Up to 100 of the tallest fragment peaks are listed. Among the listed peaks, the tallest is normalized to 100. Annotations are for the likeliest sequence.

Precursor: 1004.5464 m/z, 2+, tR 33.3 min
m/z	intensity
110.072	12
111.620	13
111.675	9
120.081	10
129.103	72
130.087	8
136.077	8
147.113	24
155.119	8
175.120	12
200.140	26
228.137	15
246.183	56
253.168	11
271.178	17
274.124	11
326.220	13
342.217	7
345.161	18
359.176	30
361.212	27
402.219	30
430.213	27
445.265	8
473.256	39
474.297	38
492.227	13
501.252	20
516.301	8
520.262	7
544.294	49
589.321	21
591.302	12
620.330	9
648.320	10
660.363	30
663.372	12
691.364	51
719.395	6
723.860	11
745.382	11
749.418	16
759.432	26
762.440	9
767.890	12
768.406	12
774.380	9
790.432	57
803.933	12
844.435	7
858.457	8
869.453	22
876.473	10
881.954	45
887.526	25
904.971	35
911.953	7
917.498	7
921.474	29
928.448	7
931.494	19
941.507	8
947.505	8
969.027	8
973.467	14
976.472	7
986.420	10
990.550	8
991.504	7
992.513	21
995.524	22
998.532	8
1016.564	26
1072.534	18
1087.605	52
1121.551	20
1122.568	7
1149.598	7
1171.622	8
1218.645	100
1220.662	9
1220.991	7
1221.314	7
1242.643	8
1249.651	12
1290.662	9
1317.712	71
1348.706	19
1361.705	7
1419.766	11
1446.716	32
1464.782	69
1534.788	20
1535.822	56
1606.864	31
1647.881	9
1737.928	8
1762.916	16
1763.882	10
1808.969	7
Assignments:
| m/z | ion |
|---|---|
| 147.11 | y1 +K |
| 246.18 | y2 +V |
| 361.21 | y3 +D |
| 474.30 | y4 +I |
| 589.32 | y5 +D |
| 660.36 | y6 +A |
| 759.43 | y7 +V |
| 887.53 | y8 +K |
| 1016.56 | y9 +E |
| 1087.61 | y10 +A |
| 1218.65 | y11 +M |
| 1317.71 | y12 +V |
| 1464.78 | y13 +F |
| 1535.82 | y14 +A |
| 768.41 | y14^2 |
| 1606.86 | y15 +A |
| 803.93 | y15^2 |
| 869.45 | y16^2 +M |
| 904.97 | y17^2 +A |
| 969.03 | y18^2 +K |
| 200.14 | b2 +AK |
| 271.18 | b3 +A |
| 402.22 | b4 +M |
| 473.26 | b5 +A |
| 544.29 | b6 +A |
| 691.36 | b7 +F |
| 790.43 | b8 +V |
| 921.47 | b9 +M |
| 992.51 | b10 +A |
| 1121.55 | b11 +E |
| 1249.65 | b12 +K |
| 1348.71 | b13 +V |
| 1419.77 | b14 +A |
| 1534.79 | b15 +D |
| 767.89 | b15^2 |
| 1647.88 | b16 +I |
| 1762.92 | b17 +D |
| 881.95 | b17^2 |
| 931.49 | b18^2 +V |
| 129.10 | y1-18 |
| 130.09 | y1-17 |
| 253.17 | b3-18 |
| 445.27 | a5 |
| 516.30 | a6 |
| 663.37 | a7 |
| 762.44 | a8 |
| 995.52 | precursor-18^2 |
| 274.12 | internal AMA |
| 345.16 | internal AMAA |
| 120.08 | immonium F |
Proposed sequence: AKAMAAFVMAEKVADIDVK
ID confidence: confident
Formula: C89H150N22O26S2
Calculated monoisotopic mass: 2007.0533 Da
Cleavages seen: 18 of 18
From protein: F420-dependent methylenetetrahydromethanopterin dehydrogenase (mtd, Q6M099)
Protein's organism: Methanococcus maripaludis
Order taken from the database: none

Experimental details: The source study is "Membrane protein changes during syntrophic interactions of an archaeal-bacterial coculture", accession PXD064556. Organisms in this study: Nitratidesulfovibrio vulgaris str. Hildenborough and Methanococcus maripaludis S2. Recorded for this sample: material: whole cells; medium: CCMA medium, anaerobic, 37 °C; time: stationary phase. Protein cleavage by trypsin. Recorded with HCD fragmentation (instrument: Orbitrap Exploris 480).